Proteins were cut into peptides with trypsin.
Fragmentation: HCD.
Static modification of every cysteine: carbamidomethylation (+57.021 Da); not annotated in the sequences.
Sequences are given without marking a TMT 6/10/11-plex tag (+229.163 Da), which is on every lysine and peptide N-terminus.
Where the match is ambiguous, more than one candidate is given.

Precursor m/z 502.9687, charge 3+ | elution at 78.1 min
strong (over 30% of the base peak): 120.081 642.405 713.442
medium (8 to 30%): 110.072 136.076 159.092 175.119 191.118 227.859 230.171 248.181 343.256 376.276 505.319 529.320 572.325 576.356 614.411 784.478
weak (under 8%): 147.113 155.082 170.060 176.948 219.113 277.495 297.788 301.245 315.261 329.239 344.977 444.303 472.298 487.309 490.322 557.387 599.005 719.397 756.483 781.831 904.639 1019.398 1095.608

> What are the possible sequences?
LEGLAAFAEK
Estimated confidence: very high

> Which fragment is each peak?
{"y1": 376.28, "y2": 505.32, "y3": 576.36, "b1": 343.26, "b2": 472.30, "b3": 529.32, "b4": 642.41, "b5": 713.44, "b6": 784.48, "y2-H2O": 487.31, "a1": 315.26, "a2": 444.30, "a4": 614.41, "a6": 756.48, "internal-AF-CO": 191.12, "internal-AF": 219.11, "imm. F": 120.08, "cleaved tag": 230.17}

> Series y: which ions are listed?
y1, y2 and y3.

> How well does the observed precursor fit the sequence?
Compared with the calculated m/z (502.9693), the error amounts to -1.1 ppm.